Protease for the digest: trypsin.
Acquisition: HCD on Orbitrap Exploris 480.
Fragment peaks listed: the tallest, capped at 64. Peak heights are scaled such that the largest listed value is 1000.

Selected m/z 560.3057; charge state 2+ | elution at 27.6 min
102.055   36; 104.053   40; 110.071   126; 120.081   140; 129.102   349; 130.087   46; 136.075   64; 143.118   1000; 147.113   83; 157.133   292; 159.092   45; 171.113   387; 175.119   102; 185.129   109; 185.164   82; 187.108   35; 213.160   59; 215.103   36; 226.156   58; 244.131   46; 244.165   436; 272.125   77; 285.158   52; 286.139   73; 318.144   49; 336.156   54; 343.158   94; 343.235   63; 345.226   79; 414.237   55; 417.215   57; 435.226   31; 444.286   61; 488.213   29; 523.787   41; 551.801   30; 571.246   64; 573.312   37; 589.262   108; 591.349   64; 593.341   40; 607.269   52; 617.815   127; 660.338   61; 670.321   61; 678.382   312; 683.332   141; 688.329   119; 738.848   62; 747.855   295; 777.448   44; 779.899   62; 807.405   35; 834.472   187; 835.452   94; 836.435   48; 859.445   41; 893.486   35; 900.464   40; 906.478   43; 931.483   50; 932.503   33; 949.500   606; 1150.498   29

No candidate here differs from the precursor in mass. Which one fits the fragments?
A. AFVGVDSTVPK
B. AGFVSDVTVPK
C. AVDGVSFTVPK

Answer: C
Count of matched b and y ions: 4 for A, 4 for B and 12 for C.

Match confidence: almost certain
What each peak is: 147.11 y1, 244.17 y2, 343.24 y3, 444.29 y4, 591.35 y5, 678.38 y6, 777.45 y7, 834.47 y8, 949.50 y9, 171.11 b2, 286.14 b3, 343.16 b4, 129.10 y1-H2O, 130.09 y1-NH3, 226.16 y2-H2O, 931.48 y9-H2O, 143.12 a2, 187.11 internal-VS, 215.10 internal-VD, 244.13 internal-GVS, 272.13 internal-VDG, 318.14 internal-SFT-H2O, 336.16 internal-SFT, 435.23 internal-VSFT, 120.08 imm(F)